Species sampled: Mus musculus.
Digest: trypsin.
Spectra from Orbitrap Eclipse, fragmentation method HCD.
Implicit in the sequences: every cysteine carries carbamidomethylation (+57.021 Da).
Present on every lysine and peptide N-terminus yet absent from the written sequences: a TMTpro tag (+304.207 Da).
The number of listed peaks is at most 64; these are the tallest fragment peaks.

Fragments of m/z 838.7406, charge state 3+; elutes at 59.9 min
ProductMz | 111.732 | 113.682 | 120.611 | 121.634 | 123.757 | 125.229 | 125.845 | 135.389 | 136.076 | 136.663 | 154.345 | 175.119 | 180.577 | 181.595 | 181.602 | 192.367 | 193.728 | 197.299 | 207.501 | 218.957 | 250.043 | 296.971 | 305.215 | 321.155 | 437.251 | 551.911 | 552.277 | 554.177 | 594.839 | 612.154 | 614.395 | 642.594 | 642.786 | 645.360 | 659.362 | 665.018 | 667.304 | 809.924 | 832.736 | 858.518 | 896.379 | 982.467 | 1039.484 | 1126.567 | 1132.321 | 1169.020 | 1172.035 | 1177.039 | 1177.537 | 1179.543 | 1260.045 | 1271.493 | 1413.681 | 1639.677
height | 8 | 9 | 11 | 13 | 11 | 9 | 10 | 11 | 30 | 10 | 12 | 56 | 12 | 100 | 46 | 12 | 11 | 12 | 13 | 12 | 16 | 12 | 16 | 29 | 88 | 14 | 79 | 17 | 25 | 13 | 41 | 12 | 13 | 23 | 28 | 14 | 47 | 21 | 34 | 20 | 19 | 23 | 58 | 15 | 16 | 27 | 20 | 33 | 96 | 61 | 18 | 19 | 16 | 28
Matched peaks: [(175.119, "y1 +R"), (437.251, "y3 +VY"), (552.277, "y4 +D"), (667.304, "y5 +D"), (896.379, "y7 +ND"), (1639.677, "y14"), (594.839, "b8²⁺"), (659.362, "b9²⁺ +E"), (809.924, "b12²⁺ +TAE"), (1039.484, "b16²⁺"), (321.155, "y2-NH3"), (614.395, "b3-NH3"), (858.518, "b5-NH3"), (832.736, "precursor-H2O³⁺"), (136.076, "imm. Y"), (305.215, "tag ion")]
Peptide candidates:
1) GIRPFPSEETAENDDDVYR [90%]
PTMs: only the fixed ones; Formula: C102[13C]7H165N27[15N]2O39; Calculated monoisotopic mass: 2513.1995 Da; Precursor mass error: +0.2 ppm; Explained intensity: 44%; Bonds covered: 8 of 18; From protein: Guanine nucleotide exchange factor VAV2 (Vav2, Q60992); Protein positions: 125-143; Organism: Mus musculus; Order not fixed by the main ion series: G1-F5, P6-E8, T10-E12, N13-D14, V17-Y18